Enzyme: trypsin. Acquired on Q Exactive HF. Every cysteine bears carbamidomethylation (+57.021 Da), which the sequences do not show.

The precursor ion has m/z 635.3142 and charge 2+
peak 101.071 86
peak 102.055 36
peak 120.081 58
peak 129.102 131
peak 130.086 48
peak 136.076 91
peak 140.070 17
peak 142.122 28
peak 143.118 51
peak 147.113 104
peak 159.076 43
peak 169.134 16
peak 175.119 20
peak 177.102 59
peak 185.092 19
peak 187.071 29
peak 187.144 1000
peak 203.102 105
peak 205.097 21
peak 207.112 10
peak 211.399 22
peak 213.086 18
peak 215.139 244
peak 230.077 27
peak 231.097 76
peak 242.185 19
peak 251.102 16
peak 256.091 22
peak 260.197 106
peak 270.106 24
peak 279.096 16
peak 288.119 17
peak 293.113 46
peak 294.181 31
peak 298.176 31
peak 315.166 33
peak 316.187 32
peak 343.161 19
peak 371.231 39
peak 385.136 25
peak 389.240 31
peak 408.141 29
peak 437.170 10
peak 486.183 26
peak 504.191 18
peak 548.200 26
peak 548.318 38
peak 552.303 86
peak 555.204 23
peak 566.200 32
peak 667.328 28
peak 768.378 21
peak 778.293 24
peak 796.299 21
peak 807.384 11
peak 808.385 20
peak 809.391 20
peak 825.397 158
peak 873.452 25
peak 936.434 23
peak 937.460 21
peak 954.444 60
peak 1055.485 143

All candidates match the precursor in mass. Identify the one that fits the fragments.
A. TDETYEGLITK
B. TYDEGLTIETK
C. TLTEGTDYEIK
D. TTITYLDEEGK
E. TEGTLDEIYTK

C: TLTEGTDYEIK. The b and y ions that match come to 2 for A, 2 for B, 11 for C, 5 for D and 4 for E.

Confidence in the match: 99%
Peaks accounted for:
y(1)	147.11
y(2)	260.20
y(3)	389.24
y(4)	552.30
y(5)	667.33
y(6)	768.38
y(7)	825.40
y(8)	954.44
y(9)	1055.49
b(2)	215.14
b(3)	316.19
y(1)-H2O	129.10
y(1)-NH3	130.09
y(2)-H2O	242.19
y(3)-H2O	371.23
y(7)-H2O	807.38
y(8)-H2O	936.43
b(3)-H2O	298.18
a(2)	187.14
internal GT	159.08
internal EG	187.07
internal TE-CO	203.10
internal TE-H2O	213.09
internal TE	231.10
internal DY-CO	251.10
internal TEG-H2O	270.11
internal DY	279.10
internal TEG	288.12
internal YE	293.11
internal DYE	408.14
imm. E	102.06
imm. Y	136.08